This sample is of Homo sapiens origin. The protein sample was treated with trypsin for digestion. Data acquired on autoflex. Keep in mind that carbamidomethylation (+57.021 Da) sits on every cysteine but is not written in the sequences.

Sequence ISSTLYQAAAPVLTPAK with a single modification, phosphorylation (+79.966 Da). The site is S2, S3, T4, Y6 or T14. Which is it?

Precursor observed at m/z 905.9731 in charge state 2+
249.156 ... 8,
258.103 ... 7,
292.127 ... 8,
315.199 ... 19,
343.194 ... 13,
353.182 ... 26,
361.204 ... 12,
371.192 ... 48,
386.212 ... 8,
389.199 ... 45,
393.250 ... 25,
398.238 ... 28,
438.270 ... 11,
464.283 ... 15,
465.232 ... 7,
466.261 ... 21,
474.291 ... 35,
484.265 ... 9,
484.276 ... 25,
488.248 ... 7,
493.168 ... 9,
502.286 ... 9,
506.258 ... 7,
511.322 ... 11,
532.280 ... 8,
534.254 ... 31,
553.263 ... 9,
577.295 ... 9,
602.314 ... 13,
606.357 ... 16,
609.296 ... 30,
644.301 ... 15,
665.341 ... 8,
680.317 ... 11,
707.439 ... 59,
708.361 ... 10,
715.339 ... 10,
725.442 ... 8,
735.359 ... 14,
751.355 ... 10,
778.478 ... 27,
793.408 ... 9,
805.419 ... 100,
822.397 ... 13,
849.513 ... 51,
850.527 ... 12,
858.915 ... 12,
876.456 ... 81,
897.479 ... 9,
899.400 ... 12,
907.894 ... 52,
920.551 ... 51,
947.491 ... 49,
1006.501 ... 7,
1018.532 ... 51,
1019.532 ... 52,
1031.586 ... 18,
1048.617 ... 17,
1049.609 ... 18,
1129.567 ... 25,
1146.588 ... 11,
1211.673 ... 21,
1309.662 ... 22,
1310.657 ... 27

The peptide is ISSTLYQAAAPVLT[Phospho]PAK, with the modification on T14. When tested against y7 at 805.419, y8 at 876.456 and y10 at 1018.532, the placement at T14 holds and the placement at Y6 does not. A fit to y7 at 805.419, y8 at 876.456 and y10 at 1018.532 is obtained with T14 and not with T4. y7 at 805.419, y8 at 876.456 and y10 at 1018.532: consistent with T14, not with S3.

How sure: confident, 99%
Fragment matches:
  315.199 y3
  609.296 y5
  708.361 y6
  805.419 y7
  876.456 y8
  947.491 y9
  1018.532 y10
  1146.588 y11
  1309.662 y12
  389.199 b4
  502.286 b5
  665.341 b6
  793.408 b7
  1006.501 b10
  398.238 y4-H3PO4
  511.322 y5-H3PO4
  707.439 y7-H3PO4
  778.478 y8-H3PO4
  849.513 y9-H3PO4
  920.551 y10-H3PO4
  1048.617 y11-H3PO4
  1129.567 y11-NH3
  1211.673 y12-H3PO4
  371.192 b4-H2O
  484.276 b5-H2O
  361.204 a4
  474.291 a5
  292.127 int YQ
  465.232 int STLY
  506.258 int TLYQ
  1019.532 y10 isotope
  1310.657 y12 isotope